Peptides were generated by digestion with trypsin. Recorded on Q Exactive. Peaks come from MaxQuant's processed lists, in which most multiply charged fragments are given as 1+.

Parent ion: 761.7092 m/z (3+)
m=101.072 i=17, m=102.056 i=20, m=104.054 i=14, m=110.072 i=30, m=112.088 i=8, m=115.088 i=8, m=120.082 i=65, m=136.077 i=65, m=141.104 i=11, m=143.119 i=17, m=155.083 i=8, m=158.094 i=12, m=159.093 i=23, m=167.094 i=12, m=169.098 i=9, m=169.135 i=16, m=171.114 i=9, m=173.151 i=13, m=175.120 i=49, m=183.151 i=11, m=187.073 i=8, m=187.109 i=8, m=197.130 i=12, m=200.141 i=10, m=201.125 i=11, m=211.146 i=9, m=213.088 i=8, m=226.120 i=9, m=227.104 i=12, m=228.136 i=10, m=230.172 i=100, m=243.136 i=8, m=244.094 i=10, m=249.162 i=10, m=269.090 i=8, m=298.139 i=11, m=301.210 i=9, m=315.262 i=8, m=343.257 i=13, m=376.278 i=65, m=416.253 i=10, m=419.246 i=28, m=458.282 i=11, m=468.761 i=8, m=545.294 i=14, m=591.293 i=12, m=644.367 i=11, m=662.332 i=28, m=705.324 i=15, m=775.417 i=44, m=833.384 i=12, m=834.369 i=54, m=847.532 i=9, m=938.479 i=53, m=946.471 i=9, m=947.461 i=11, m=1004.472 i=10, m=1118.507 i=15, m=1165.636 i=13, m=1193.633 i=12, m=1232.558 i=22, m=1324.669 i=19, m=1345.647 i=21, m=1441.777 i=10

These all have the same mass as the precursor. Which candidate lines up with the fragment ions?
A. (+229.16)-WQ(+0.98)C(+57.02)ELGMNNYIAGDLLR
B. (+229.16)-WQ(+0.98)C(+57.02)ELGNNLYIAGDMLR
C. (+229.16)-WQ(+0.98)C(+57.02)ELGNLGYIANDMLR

(+229.16)-WQ(+0.98)C(+57.02)ELGNNLYIAGDMLR, labeled B.

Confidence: 99%
Fragment annotation:
175.120: y1
419.246: y3
591.293: y5
662.332: y6
775.417: y7
938.479: y8
416.253: b1
545.294: b2
705.324: b3
834.369: b4
947.461: b5
1004.472: b6
1118.507: b7
1232.558: b8
1345.647: b9
158.094: y1-NH3
143.119: LG-CO internal
171.114: LG internal
200.141: NL-CO internal
228.136: NL internal
243.136: EL internal
244.094: AGD internal
102.056: immonium E
104.054: immonium M
112.088: immonium R-NH3
136.077: immonium Y
159.093: immonium W
230.172: whole tag